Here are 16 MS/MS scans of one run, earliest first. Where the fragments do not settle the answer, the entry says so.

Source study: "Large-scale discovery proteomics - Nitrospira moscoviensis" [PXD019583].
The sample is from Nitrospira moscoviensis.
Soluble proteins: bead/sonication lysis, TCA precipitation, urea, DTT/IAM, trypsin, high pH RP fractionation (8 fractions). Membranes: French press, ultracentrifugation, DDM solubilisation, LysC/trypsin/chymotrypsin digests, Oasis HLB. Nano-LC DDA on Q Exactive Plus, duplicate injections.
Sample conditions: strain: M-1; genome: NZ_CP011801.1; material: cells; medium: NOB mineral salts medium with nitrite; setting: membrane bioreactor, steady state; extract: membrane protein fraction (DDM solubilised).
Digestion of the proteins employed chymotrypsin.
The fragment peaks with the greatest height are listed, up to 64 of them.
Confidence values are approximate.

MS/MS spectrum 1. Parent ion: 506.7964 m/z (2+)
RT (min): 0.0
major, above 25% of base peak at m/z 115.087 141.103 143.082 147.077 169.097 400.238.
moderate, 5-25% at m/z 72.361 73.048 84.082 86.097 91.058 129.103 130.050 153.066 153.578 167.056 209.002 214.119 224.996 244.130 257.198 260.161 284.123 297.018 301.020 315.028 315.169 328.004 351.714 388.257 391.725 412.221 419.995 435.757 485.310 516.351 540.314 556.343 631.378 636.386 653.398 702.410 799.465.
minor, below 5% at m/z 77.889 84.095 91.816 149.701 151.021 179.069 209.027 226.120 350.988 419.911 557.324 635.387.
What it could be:
#1 AAAPADKKIQ (0.99)
Peak assignments: 84.082 [immonium K-NH3], 86.097 [immonium L/I], 115.087 [a2], 130.050 [y1-NH3], 141.103 [internal AP-CO], 143.082 [b2], 147.077 [y1], 169.097 [internal AP], 214.119 [b3], 244.130 [internal DK], 257.198 [internal KK], 260.161 [y2], 284.123 [internal PAD], 315.169 [internal ADK], 351.714 [y6++], 388.257 [y3], 391.725 [y7-NH3++], 400.238 [y7++], 412.221 [internal PADK], 435.757 [y8++], 485.310 [internal DKKI], 516.351 [y4], 540.314 [internal PADKK], 631.378 [y5], 653.398 [internal PADKKI], 702.410 [y6], 799.465 [y7]

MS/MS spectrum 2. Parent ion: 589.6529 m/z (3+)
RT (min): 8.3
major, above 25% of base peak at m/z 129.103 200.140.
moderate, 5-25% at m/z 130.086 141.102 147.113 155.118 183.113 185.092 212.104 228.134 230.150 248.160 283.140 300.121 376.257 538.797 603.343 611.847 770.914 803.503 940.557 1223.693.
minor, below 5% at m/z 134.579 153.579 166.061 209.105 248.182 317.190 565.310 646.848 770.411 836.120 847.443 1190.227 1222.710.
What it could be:
#1 NITTDPNAHGKEIKTK (0.90)
Peak assignments: 129.103 [y1-H2O], 130.086 [y1-NH3], 147.113 [y1], 200.140 [a2], 209.105 [internal AH], 212.104 [internal PN], 228.134 [b2], 230.150 [y2-H2O], 248.160 [y2], 283.140 [internal PNA], 376.257 [y3], 603.343 [y11-NH3++], 611.847 [y11++], 770.411 [y14++], 770.914 [y14++ iso1], 803.503 [y7], 940.557 [y8]

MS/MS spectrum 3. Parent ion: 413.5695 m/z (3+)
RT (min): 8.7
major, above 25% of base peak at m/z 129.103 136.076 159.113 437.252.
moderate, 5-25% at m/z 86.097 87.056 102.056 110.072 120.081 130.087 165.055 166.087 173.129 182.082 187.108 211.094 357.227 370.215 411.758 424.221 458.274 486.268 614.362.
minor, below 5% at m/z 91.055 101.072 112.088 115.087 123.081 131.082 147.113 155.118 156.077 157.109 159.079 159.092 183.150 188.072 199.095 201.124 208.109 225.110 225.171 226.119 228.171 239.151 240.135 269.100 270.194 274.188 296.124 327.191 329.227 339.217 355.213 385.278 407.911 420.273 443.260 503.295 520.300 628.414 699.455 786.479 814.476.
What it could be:
#1 RLSEKTVKNY at M+1 (0.98)
Peak assignments: 86.097 [immonium L/I], 87.056 [immonium N], 102.056 [immonium E], 112.088 [immonium R-NH3], 136.076 [immonium Y], 182.082 [y1], 270.194 [b2], 296.124 [y2], 329.227 [a3], 339.217 [b3-H2O], 357.227 [b3], 424.221 [y3], 443.260 [internal TVKN], 458.274 [a4], 486.268 [b4], 520.300 [b9-NH3++], 614.362 [b5], 786.479 [a7], 814.476 [b7]

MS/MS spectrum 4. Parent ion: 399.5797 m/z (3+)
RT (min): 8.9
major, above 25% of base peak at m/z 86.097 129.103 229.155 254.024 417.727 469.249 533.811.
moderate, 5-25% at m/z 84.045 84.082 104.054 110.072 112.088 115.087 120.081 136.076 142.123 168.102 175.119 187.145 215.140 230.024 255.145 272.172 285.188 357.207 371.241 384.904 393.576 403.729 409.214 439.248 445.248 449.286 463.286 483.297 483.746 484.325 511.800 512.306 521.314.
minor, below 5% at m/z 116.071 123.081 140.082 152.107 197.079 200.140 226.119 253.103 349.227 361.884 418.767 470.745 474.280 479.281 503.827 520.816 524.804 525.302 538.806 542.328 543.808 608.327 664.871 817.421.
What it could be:
#1 LTERGRIVPR (0.99)
Peak assignments: 84.045 [immonium E-H2O], 86.097 [immonium L/I], 112.088 [immonium R-NH3], 175.119 [y1], 187.145 [a2], 215.140 [b2], 255.145 [y2-NH3], 272.172 [y2], 285.188 [y7+++], 349.227 [y6++], 357.207 [b6++], 361.884 [y9+++], 371.241 [y3], 393.576 [precursor-H2O+++], 418.767 [y7-NH3++], 463.286 [b8++], 484.325 [y4], 533.811 [y9-NH3++], 542.328 [y9++]

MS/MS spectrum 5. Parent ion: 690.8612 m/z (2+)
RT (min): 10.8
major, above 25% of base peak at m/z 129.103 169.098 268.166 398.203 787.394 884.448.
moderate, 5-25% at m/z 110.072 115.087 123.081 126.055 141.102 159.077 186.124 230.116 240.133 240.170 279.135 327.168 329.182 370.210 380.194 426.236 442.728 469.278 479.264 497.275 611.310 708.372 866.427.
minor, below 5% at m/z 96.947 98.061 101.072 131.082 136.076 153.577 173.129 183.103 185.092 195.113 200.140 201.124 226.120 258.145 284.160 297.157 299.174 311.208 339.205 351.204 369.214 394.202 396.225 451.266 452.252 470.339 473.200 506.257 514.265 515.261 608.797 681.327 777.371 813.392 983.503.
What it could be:
#1 TGAPAVPPPSGSGKSA (0.90)
Peak assignments: 131.082 [a2], 141.102 [internal AP-CO], 159.077 [b2], 169.098 [internal AP], 185.092 [internal PS], 186.124 [internal GK], 195.113 [internal PP], 226.120 [internal GAP], 230.116 [b3], 240.133 [internal APA], 268.166 [internal PAV], 297.157 [internal GAPA], 299.174 [a4], 327.168 [b4], 339.205 [internal APAV], 370.210 [a5], 380.194 [b5-H2O], 394.202 [y9++], 398.203 [b5], 442.728 [y10++], 469.278 [a6], 479.264 [b6-H2O], 497.275 [b6], 506.257 [y6], 514.265 [internal PSGSGK], 787.394 [y9], 866.427 [y10-H2O], 884.448 [y10], 983.503 [y11]

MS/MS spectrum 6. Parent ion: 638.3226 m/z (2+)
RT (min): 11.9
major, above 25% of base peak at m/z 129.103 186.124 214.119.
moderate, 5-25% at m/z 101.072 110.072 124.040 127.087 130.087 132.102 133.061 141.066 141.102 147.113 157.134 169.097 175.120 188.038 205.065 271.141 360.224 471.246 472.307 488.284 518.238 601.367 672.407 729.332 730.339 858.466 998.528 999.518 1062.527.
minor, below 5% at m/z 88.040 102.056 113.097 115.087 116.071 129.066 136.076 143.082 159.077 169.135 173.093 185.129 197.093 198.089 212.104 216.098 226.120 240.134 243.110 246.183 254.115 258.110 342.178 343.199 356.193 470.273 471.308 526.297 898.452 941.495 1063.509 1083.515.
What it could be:
#1 NVGM[+15.9949]GEAIQNVK (0.99)
Peak assignments: 101.072 [immonium Q], 102.056 [immonium E], 129.103 [y1-H2O], 130.087 [y1-NH3], 147.113 [y1], 157.134 [internal AI-CO], 185.129 [internal AI], 186.124 [a2], 197.093 [b2-NH3], 205.065 [internal GM[+15.9949]], 214.119 [b2], 243.110 [internal QN], 246.183 [y2], 254.115 [b3-NH3], 258.110 [internal GEA], 271.141 [b3], 342.178 [internal QNV], 343.199 [y3-NH3], 356.193 [internal IQN], 360.224 [y3], 470.273 [y4-H2O], 488.284 [y4], 601.367 [y5], 672.407 [y6], 858.466 [y8], 998.528 [y10-CH4SO], 1062.527 [y10]

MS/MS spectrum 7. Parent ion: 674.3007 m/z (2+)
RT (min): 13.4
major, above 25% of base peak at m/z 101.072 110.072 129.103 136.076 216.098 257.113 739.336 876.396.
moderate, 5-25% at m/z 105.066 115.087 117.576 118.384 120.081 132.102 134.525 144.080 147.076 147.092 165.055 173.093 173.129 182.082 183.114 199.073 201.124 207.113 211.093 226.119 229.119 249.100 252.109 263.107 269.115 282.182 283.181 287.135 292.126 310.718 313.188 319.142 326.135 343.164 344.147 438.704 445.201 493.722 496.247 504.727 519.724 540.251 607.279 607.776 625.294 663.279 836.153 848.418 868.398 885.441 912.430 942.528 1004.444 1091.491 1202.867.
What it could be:
#1 [+27.9949]-DLSQHNERAYS (0.85)
#2 something else (0.15)
Peak assignments: 101.072 [immonium Q], 110.072 [immonium H], 136.076 [immonium Y], 173.129 [internal LS-CO], 183.114 [internal LS-H2O], 201.124 [internal LS], 216.098 [internal SQ], 229.119 [a2], 252.109 [internal HN], 257.113 [b2], 269.115 [y2], 326.135 [b3-H2O], 344.147 [b3], 438.704 [y7++], 493.722 [y8-H2O++], 496.247 [y4], 504.727 [b8++], 540.251 [b9++], 607.279 [y5-H2O], 625.294 [y5], 739.336 [y6], 876.396 [y7], 1004.444 [y8], 1091.491 [y9]

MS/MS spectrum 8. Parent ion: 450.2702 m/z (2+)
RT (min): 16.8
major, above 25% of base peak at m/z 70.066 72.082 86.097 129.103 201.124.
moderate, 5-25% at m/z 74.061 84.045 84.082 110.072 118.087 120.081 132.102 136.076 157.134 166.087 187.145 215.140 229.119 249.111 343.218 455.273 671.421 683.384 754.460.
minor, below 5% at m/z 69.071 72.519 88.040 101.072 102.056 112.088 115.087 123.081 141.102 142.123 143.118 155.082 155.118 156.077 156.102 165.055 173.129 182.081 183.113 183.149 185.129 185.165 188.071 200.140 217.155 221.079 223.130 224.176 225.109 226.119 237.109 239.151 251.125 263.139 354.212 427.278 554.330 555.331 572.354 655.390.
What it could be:
#1 DIVRAQVV (0.60)
#2 something else (0.40)
Peak assignments: 72.082 [immonium V], 84.045 [immonium Q-NH3], 86.097 [immonium L/I], 88.040 [a1], 101.072 [immonium Q], 112.088 [immonium R-NH3], 118.087 [y1], 201.124 [a2], 217.155 [y2], 229.119 [b2], 455.273 [internal VRAQ], 555.331 [b5], 572.354 [y5], 655.390 [a6], 671.421 [y6], 683.384 [b6]

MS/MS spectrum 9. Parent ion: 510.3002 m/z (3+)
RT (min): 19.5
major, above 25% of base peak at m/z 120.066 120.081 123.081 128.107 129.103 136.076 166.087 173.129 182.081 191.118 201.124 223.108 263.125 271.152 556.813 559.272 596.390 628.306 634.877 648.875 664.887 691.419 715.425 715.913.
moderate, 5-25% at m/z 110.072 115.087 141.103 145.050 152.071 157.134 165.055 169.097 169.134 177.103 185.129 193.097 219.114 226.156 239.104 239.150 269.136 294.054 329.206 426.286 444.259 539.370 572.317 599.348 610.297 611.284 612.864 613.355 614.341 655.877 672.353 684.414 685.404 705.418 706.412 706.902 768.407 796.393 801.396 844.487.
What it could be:
#1 VTSRQIEAARIAIT (0.99)
Peak assignments: 120.066 [y1], 173.129 [a2], 201.124 [b2], 444.259 [b4], 556.813 [b10++], 572.317 [b5], 612.864 [y11-NH3++], 613.355 [b11++], 648.875 [b12++], 655.877 [y12-H2O++], 664.887 [y12++], 685.404 [b6], 705.418 [b13++], 706.412 [y13-H2O++], 706.902 [y13-NH3++], 844.487 [y8]

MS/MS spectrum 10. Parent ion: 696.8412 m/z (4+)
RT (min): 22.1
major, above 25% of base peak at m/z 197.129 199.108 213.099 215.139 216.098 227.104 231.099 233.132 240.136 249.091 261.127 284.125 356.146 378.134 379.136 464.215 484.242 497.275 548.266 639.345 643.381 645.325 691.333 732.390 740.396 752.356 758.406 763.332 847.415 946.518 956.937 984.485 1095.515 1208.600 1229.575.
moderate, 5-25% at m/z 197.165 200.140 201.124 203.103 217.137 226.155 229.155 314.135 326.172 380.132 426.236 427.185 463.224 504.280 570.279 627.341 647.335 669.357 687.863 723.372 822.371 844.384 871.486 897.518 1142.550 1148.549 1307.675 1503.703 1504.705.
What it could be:
#1 AKTGESALLPEEAQESGTHDVERESL at M+1 (0.90)
Peak assignments: 200.140 [b2], 201.124 [y2-H2O], 356.146 [internal PEE], 427.185 [internal PEEA], 504.280 [y4], 645.325 [b7], 732.390 [y6], 740.396 [b8-H2O], 758.406 [b8], 847.415 [y7], 871.486 [b9], 956.937 [y17++], 984.485 [y8], 1142.550 [y10], 1208.600 [b12-H2O], 1229.575 [y11]

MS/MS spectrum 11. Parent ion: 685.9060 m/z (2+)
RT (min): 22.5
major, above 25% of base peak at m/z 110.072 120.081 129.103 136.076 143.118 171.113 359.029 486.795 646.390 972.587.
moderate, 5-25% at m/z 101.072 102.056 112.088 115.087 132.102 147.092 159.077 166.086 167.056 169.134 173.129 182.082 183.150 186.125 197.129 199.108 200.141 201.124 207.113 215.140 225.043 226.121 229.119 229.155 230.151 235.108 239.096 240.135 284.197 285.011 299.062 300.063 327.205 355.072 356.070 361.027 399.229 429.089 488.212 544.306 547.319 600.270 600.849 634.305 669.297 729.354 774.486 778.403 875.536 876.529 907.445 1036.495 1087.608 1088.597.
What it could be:
#1 GIIDPTKVSRTAL (0.99)
Peak assignments: 112.088 [immonium R-NH3], 132.102 [y1], 143.118 [a2], 171.113 [b2], 284.197 [b3], 327.205 [internal PTK], 399.229 [b4], 486.795 [y9++], 544.306 [y10++], 547.319 [y5], 600.849 [y11++], 646.390 [y6], 774.486 [y7], 875.536 [y8], 972.587 [y9], 1087.608 [y10]

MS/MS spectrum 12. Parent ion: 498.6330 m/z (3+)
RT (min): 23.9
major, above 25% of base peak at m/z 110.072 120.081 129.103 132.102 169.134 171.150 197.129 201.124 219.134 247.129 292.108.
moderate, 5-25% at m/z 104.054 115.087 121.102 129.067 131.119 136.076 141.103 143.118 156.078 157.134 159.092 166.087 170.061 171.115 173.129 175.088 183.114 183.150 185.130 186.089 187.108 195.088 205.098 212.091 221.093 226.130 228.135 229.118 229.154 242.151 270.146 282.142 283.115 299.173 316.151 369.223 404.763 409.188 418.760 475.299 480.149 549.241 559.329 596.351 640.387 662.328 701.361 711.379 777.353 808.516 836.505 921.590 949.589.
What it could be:
#1 KRLGGQPVLQGIDL (0.90)
Peak assignments: 132.102 [y1], 228.135 [internal LGG], 229.118 [y2-H2O], 247.129 [y2], 299.173 [internal LQG], 369.223 [b7++], 418.760 [b8++], 475.299 [b9++], 559.329 [b11-NH3++], 640.387 [b6], 808.516 [a8], 836.505 [b8], 921.590 [a9], 949.589 [b9]

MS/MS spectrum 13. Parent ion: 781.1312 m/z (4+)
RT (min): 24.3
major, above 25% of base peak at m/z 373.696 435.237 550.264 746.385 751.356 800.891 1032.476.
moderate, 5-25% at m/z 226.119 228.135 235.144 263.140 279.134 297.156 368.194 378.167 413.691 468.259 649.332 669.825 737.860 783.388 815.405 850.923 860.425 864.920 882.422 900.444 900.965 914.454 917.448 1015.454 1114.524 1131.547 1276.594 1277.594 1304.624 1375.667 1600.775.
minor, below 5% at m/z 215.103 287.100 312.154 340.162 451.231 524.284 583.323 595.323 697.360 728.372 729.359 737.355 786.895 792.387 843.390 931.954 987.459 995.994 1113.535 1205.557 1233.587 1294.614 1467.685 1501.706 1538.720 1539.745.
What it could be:
#1 INPQAAKDRGINDGDYVYVDGNPVDRPY (0.99)
Peak assignments: 215.103 [internal VD], 226.119 [internal PQ], 228.135 [b2], 235.144 [internal YV-CO], 263.140 [internal YV], 279.134 [y2], 287.100 [internal NDG], 297.156 [internal PQA], 312.154 [internal PVD], 340.162 [internal NPQ], 368.194 [internal PQAA], 373.696 [y6++], 378.167 [internal DYV], 435.237 [y3], 468.259 [internal PVDR], 524.284 [b5], 550.264 [y4], 595.323 [b6], 649.332 [y5], 697.360 [b13++], 728.372 [y6-H2O], 729.359 [y6-NH3], 746.385 [y6], 783.388 [b15++], 860.425 [y7], 864.920 [b16++], 914.454 [b17++], 917.448 [y8], 995.994 [b18++], 1015.454 [y9-NH3], 1032.476 [y9], 1113.535 [y10-H2O], 1114.524 [y10-NH3], 1131.547 [y10], 1276.594 [y11-H2O], 1277.594 [y11-NH3], 1294.614 [y11], 1375.667 [y12-H2O], 1538.720 [y13-H2O]

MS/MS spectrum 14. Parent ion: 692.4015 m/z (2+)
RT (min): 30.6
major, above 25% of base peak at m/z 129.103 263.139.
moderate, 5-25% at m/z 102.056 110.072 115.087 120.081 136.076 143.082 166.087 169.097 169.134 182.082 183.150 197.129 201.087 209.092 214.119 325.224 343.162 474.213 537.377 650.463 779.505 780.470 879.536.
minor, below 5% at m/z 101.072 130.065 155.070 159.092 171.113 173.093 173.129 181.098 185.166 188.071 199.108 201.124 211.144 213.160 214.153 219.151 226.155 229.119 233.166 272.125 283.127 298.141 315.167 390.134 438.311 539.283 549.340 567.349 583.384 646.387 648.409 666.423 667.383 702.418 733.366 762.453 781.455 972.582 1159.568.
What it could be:
#1 AAAEPVKIVIEPF (0.99)
Peak assignments: 102.056 [immonium E], 115.087 [a2], 120.081 [immonium F], 143.082 [b2], 166.087 [y1], 169.134 [internal PV-CO], 173.093 [internal AE-CO], 185.166 [internal IV-CO], 197.129 [internal PV], 201.087 [internal AE], 213.160 [internal IV], 214.119 [b3], 263.139 [y2], 272.125 [internal AAE], 298.141 [internal AEP], 315.167 [a4], 325.224 [internal PVK], 343.162 [b4], 438.311 [internal PVKI], 537.377 [internal PVKIV], 539.283 [b6], 650.463 [internal PVKIVI], 667.383 [b7], 762.453 [b8-H2O], 780.470 [b8], 879.536 [b9]

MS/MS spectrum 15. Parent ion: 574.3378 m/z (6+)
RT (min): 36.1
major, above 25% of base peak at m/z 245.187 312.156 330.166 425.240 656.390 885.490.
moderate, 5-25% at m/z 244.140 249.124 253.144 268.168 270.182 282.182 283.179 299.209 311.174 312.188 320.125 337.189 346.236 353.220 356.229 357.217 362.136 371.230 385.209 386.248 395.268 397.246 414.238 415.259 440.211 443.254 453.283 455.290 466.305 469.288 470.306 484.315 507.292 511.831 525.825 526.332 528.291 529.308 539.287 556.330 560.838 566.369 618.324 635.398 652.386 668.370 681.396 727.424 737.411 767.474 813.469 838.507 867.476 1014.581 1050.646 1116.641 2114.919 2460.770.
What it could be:
#1 SRIGNKPIAIPGGVEVKVAGPTVSVKGPLGKLDW at M+1 (0.90)
Peak assignments: 244.140 [b2], 320.125 [y2], 357.217 [b3], 469.288 [b9++], 507.292 [y9++], 525.825 [b10++], 528.291 [b5], 618.324 [y5], 656.390 [b6], 867.476 [y8-H2O], 885.490 [y8], 1050.646 [b10]

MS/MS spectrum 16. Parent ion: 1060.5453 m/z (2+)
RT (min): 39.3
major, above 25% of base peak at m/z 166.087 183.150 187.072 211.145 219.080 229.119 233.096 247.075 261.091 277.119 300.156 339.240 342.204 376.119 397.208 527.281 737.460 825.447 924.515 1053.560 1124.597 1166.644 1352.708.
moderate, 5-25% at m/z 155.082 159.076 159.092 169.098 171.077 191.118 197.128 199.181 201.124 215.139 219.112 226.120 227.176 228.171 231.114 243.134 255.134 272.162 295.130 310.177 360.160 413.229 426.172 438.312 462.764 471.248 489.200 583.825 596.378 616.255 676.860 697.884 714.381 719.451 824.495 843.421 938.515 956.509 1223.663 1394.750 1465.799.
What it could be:
#1 DALPIKVSAGGDVEIIDMEF at M+1 (0.90)
Peak assignments: 159.076 [a2], 166.087 [y1], 187.072 [b2], 272.162 [a3], 277.119 [y2-H2O], 295.130 [y2], 300.156 [b3], 339.240 [internal PIK], 342.204 [internal VEI], 360.160 [internal IDM], 376.119 [internal DME], 397.208 [b4], 426.172 [y3], 438.312 [internal PIKV], 471.248 [internal EIID], 489.200 [internal IDME], 596.378 [internal PIKVSA], 676.860 [b14++], 719.451 [b7-H2O], 737.460 [b7], 824.495 [b8], 1124.597 [b12], 1223.663 [b13], 1352.708 [b14], 1465.799 [b15]